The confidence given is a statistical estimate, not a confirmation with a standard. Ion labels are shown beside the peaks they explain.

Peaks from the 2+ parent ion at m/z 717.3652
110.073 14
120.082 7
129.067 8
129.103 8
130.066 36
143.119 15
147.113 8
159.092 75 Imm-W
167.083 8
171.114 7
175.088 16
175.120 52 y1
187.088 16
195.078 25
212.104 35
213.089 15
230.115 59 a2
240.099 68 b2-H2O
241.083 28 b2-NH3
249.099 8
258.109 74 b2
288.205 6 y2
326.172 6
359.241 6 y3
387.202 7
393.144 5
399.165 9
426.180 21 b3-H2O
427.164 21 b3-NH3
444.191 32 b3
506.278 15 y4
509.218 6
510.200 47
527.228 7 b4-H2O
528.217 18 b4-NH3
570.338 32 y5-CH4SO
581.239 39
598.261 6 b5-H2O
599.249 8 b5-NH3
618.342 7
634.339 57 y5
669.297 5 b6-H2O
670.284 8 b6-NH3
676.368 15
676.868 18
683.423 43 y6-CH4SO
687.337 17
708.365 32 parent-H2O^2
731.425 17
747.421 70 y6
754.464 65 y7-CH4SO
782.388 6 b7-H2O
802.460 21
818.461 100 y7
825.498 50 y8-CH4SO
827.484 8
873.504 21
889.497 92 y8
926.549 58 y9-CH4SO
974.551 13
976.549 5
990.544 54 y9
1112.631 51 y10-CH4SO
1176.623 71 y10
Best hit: QEWTAAIQM(ox)AIR
Confidence in the match: 99%
Chemical formula: C62H100N18O19S; Monoisotopic mass: 1432.7133 Da; Precursor error: +1.8 ppm; Protein: Differentially expressed in FDCP 6 homolog (DEF6, Q9H4E7); Protein positions: 301-312; Organism: Homo sapiens; Order taken from the database: Q1-E2

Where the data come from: Taxon: Homo sapiens. Proteolysis: trypsin. Which fragmentation method? HCD.